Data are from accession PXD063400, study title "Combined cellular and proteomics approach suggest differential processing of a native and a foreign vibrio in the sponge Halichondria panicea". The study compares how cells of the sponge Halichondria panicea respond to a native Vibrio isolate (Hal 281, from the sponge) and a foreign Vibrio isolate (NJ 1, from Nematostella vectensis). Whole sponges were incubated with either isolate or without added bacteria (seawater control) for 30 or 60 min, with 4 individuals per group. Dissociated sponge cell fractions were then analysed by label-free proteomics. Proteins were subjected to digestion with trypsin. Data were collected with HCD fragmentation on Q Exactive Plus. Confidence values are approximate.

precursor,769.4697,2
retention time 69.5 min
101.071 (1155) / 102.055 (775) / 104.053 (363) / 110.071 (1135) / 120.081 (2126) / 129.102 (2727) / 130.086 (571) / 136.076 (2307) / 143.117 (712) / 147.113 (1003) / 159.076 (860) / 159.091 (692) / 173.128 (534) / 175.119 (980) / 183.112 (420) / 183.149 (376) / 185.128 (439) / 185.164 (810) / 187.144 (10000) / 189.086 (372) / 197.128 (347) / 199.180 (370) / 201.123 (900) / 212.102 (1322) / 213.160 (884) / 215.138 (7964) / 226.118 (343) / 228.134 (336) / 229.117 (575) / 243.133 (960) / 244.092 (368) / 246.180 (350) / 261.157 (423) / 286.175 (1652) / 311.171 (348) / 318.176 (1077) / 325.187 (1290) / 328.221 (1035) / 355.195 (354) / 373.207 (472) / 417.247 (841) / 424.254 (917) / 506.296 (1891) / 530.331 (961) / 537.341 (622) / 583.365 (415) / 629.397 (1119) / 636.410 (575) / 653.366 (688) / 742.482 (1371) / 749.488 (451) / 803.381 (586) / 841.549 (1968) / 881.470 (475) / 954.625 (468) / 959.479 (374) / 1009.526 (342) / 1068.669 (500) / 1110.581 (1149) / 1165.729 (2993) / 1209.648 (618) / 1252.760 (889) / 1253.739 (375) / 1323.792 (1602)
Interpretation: TLASPNIVIVLVGNK - 99%
Modified residues: none
Molecular formula: C70H124N18O20
Precursor error: +0.6 ppm
Explained intensity: 66%
Backbone bonds with an ion: 13 of 14
Precursor neutral mass: 1536.925 Da
Order taken from the database: T1-L2
Ion assignments: 187.144 [a_2]; 215.138 [b_2]; 1165.729 [y_11]; 129.102 [y_1-H2O]; 841.549 [y_8]; 286.175 [b_3]; 1323.792 [y_13]; 742.482 [y_7]; 212.102 [int PN]; 325.187 [int PNI]; 629.397 [y_6]; 318.176 [y_3]; 147.113 [y_1]; 530.331 [y_5]; 424.254 [int PNIV]; 1252.760 [y_12]; 213.160 [int IV]; 159.076 [int AS]; 417.247 [y_4]; 185.164 [int IV-CO]; 537.341 [int PNIVI]; 636.410 [int PNIVIV]; 130.086 [y_1-NH3]; 1068.669 [y_10]; 373.207 [b_4]; 954.625 [y_9]; 185.128 [int LA]; 261.157 [y_2]; 583.365 [y_11²⁺]; 355.195 [b_4-H2O]; 197.128 [b_2-H2O]; 228.134 [int NI]